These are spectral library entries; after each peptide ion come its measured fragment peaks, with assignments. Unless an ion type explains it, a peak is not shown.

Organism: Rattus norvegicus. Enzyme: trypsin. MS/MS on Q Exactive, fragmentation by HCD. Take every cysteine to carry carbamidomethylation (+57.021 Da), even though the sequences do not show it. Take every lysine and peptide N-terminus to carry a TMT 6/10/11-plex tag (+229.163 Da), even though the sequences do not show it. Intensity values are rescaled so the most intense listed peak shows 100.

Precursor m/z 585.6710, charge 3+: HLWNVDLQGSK
101.071 12 imm. Q
110.072 14 imm. H
159.092 44 imm. W
186.124 10 int(NV-CO)
201.123 16 int(DL-CO)
214.119 11 int(NV)
229.118 3 int(DL)
230.170 65 tag ion
301.129 8 int(WN)
315.692 18 y4-H2O^2+
329.145 6 int(NVD)
333.700 25 b3^2+
339.234 7 a1
367.229 55 b1
376.275 34 y1
382.208 4 b4-NH3^2+
390.721 60 b4^2+
440.256 14 b5^2+
452.318 3 a2
463.308 30 y2
480.313 63 b2
489.257 13 b6-NH3^2+
489.758 15 b6-NH3^2+ isotope
497.769 15 b6^2+
520.329 100 y3
630.375 7 y4-H2O
631.361 24 y4-NH3
638.395 3 a3
648.386 30 y4
666.392 24 b3
761.468 11 y5
780.435 24 b4
876.502 11 y6
879.506 3 b5
977.505 3 b6-NH3
994.531 23 b6
Match probability: 99%